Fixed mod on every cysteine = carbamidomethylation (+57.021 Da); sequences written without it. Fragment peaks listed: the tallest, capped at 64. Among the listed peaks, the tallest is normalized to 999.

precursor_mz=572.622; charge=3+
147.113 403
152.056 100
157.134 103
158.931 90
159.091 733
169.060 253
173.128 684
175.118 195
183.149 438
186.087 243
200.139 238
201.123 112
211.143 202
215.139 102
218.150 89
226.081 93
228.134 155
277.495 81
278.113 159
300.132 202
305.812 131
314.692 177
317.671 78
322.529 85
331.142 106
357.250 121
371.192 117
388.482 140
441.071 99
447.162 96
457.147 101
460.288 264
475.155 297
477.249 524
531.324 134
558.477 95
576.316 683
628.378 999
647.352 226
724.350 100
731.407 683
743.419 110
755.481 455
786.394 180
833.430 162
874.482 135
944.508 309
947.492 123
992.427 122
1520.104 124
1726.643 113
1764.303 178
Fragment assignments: 147.11 [y1 +K]; 218.15 [y2 +A]; 477.25 [y5 +GAM]; 576.32 [y6 +V]; 647.35 [y7 +A]; 833.43 [y8 +W]; 186.09 [b2 +GQ]; 300.13 [b3 +N]; 200.14 [y2-H2O]; 201.12 [y2-NH3]; 169.06 [b2-NH3]; 228.13 [int AVG]; 331.14 [int GAMA]; 371.19 [int IEQ]; 159.09 [W immonium]
Best candidate: GQNIEQVNWAVGAMAK
Assignment confidence: firm
Chemical formula: C74H118N22O23S; Share of listed intensity explained: 36%; Bonds covered: 8 of 15; From protein: Myosin-2 (myo-2, P12845); Residues: 418-433; Species: Caenorhabditis elegans; Stretches of unproven order: G1-Q2, I4-N8, G12-M14

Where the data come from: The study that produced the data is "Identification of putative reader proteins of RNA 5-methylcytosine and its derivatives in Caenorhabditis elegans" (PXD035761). Organism: Caenorhabditis elegans. Proteolytic enzyme: trypsin. Acquisition was done on Q Exactive. Fragment m/z values are singly charged equivalents where a charge could be assigned, and as recorded otherwise.